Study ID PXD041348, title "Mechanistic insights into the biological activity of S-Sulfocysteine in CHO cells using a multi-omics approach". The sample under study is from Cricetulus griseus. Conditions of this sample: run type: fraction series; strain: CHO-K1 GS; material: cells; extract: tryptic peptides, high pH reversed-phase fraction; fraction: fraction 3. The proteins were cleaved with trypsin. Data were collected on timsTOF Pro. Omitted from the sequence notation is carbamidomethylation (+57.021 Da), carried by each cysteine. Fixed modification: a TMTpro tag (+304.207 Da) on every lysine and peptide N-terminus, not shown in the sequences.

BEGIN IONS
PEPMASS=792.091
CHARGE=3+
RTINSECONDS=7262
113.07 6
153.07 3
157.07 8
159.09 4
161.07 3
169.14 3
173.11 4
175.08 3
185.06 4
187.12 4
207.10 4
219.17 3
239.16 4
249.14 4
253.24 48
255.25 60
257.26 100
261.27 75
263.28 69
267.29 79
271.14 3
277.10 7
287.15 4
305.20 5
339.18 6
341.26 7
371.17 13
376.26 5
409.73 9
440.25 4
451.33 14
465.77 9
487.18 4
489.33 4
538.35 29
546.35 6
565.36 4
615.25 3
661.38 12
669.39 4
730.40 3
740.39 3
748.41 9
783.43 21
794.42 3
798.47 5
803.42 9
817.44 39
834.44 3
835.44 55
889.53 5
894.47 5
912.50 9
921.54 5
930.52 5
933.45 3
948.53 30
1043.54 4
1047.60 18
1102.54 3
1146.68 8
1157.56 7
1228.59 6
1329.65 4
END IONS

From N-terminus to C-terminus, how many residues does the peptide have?
18 residues.

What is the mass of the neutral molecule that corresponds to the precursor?
2373.251 Da, from (m/z − 1.00728) × 3.

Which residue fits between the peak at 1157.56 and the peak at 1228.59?
The observed gap, 71.03, agrees with the residue mass of alanine (A), 71.04.

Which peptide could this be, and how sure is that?
AIGDSSIVVAGGMENMSK
Confidence: very high, 99%

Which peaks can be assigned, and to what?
{"451.33": "y1", "489.33": "b2", "538.35": "y2", "546.35": "b3", "661.38": "b4", "669.39": "y3", "730.40": "b5-H2O", "748.41": "b5", "783.43": "y4", "817.44": "b6-H2O", "835.44": "b6", "894.47": "y5-H2O", "930.52": "b7-H2O", "948.53": "b7", "1047.60": "b8", "1146.68": "b9", "1157.56": "y8", "1228.59": "y9"}

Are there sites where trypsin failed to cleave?
It has none.

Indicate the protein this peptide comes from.
Acetyl-CoA acetyltransferase, cytosolic (LOC100760000, G3HGP4), residues 107 to 124 (shared; other genes: 1).